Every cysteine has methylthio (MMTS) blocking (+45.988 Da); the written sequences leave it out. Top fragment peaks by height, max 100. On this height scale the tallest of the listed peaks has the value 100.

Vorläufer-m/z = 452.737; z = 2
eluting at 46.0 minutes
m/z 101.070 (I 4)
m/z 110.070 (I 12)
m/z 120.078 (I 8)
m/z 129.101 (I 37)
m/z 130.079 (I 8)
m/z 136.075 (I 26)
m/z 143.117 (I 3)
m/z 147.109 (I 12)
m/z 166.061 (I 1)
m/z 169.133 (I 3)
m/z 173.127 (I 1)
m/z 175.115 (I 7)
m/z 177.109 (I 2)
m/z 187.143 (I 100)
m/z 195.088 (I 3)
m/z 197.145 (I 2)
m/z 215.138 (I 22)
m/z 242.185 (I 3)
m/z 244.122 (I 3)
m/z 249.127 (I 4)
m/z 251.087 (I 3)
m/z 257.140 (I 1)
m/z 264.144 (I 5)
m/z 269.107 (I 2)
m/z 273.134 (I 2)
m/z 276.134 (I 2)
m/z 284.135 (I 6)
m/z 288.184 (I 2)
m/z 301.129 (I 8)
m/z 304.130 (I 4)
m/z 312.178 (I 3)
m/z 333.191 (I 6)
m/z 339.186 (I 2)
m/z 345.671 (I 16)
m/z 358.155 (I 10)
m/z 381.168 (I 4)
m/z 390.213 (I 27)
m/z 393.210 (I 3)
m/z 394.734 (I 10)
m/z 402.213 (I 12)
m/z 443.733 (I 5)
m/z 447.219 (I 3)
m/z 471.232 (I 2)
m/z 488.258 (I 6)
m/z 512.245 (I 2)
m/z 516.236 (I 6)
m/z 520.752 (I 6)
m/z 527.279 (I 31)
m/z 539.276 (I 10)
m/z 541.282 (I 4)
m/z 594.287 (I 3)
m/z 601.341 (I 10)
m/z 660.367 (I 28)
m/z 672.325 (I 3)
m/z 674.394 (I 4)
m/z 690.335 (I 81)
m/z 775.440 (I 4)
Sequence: TLYHGWK 98%
Chemical formula: C44H61N11O10 | Cleavages seen: 4 of 6 | Protein match: FABP domain-containing protein (HPBE_LOCUS7581, A0A183FKC6) | Protein positions: 90-96 | Neutral mass: 903.459 Da | Order not fixed by the main ion series: Y3-H4, W6-K7
Peak identities: 110.070 immonium H, 129.101 y1-H2O, 136.075 immonium Y, 187.143 a2, 195.088 int. HG, 215.138 b2, 249.127 b4-H2O(2+), 273.134 int. YH-CO, 301.129 int. YH, 333.191 y2, 345.671 y5(2+), 381.168 int. HGW, 390.213 y3, 402.213 y6(2+), 443.733 precursor-H2O(2+), 471.232 int. LYHG, 690.335 y5

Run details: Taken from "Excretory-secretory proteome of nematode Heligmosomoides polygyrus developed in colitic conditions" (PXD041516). The specimen is from Heligmosomoides polygyrus bakeri. The protein sample was treated with trypsin for digestion. MS/MS acquired on LTQ Orbitrap Elite.